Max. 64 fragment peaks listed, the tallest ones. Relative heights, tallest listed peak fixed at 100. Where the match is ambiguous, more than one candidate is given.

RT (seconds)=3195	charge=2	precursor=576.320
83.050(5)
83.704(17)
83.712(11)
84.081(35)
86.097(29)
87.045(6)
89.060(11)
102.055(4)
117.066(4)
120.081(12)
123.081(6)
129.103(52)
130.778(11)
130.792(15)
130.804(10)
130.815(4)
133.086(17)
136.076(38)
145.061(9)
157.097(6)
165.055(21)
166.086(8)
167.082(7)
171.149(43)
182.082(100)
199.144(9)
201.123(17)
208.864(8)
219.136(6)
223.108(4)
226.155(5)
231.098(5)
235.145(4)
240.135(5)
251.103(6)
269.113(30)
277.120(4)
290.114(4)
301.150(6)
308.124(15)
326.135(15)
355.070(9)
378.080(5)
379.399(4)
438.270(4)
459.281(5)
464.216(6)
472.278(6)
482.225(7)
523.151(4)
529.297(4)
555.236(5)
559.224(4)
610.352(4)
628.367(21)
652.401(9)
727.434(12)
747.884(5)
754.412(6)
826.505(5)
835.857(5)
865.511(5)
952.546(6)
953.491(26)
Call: VVKETIGVGSY
Confidence: very high
Runners-up: none in contention
Mods: none; Matched intensity: 62%; Source protein: Ribosomal protein S6 kinase alpha-1 (RPS6KA1, Q15418); Location: 419-429; Organism: Homo sapiens; Residues the ladder does not order: K3-I6
Peaks accounted for:
- immonium K-NH3, 84.081
- immonium L/I, 86.097
- immonium E, 102.055
- int(GS-CO), 117.066
- int(GV-CO), 129.103
- immonium Y, 136.076
- int(GS), 145.061
- int(GV), 157.097
- a2, 171.149
- y1, 182.082
- b2, 199.144
- int(ET), 231.098
- y2-H2O, 251.103
- y2, 269.113
- int(GVGS), 301.150
- y3-H2O, 308.124
- y3, 326.135
- b4-H2O, 438.270
- y5-H2O, 464.216
- int(KETI), 472.278
- y5, 482.225
- b6-H2O, 652.401
- b7, 727.434
- b8, 826.505
- b9-H2O, 865.511
- b10-H2O, 952.546
- y9, 953.491

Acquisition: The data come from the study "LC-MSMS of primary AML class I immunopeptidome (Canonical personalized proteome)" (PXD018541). The sample was taken from Homo sapiens. Recorded for this sample: material: leukemic blasts; clinical group: acute myeloid leukemia; extract: MHC class I peptides. These peptides were analyzed without prior protease digestion. The measurements were made on Q Exactive HF.